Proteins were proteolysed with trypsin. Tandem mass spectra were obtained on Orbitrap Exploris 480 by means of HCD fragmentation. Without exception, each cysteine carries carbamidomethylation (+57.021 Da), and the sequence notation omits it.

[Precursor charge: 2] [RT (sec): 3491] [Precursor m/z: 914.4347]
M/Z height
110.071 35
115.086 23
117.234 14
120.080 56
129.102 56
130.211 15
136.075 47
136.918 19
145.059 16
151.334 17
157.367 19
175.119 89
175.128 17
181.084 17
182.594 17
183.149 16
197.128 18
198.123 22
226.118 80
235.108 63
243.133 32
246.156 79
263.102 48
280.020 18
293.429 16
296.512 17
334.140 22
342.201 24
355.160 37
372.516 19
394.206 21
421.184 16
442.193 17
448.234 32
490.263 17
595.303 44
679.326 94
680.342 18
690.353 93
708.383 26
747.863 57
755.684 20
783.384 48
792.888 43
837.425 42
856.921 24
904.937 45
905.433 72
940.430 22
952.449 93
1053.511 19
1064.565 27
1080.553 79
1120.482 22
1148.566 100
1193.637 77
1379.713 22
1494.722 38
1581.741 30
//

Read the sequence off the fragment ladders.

The neutral mass calculated from the precursor m/z 914.4347 and charge 2+ is 1826.855 Da.

y ions: C-terminus first, starting mass water plus a proton (19.018):
y1 175.119: +156.101 = R
y3 448.234: +273.115 = a gap consistent with C(+57.02) + L/I, or S + W
y4 595.303: +147.069 = F
y5 708.383: +113.080 = L/I
y6 837.425: +129.042 = E
y7 952.449: +115.024 = D
y8 1080.553: +128.104 = K
y9 1193.637: +113.084 = L/I
y? 1379.713: +186.076 = a gap consistent with W, or A + D, or E + G
y? 1494.722: +115.009 = D
From the final y ion to the full peptide (MH+): 333.14 = a gap consistent with F + W

The b series is read from the N-terminus and starts from a proton (1.007):
b2 263.102: +262.095 = a gap consistent with D + F, or M + M
b3 334.140: +71.038 = A
b? 1120.482: +786.342 = an open gap

Together the steps give [262.095 Da]AD[186.076 Da]LKDELF[273.115 Da]R, with each open stretch written as its mass. Mass does not tell L from I, so L stands for either.

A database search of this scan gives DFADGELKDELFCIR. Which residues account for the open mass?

- DF: calculated 262.095, observed 262.095
- GE: calculated 186.064, observed 186.076
- C(+57.02)I: calculated 273.115, observed 273.115
The peptide's calculated mass is 1826.851 Da.

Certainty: 99%
Marked peaks: 120.080: imm. F, 175.119: y1, 235.108: a2, 243.133: EL internal, 263.102: b2, 334.140: b3, 448.234: y3, 595.303: y4, 690.353: y11^2, 708.383: y5, 747.863: y12^2, 783.384: y13^2, 837.425: y6, 856.921: y14^2, 905.433: precursor-H2O^2, 952.449: y7, 1080.553: y8, 1120.482: b10, 1193.637: y9, 1379.713: y11, 1494.722: y12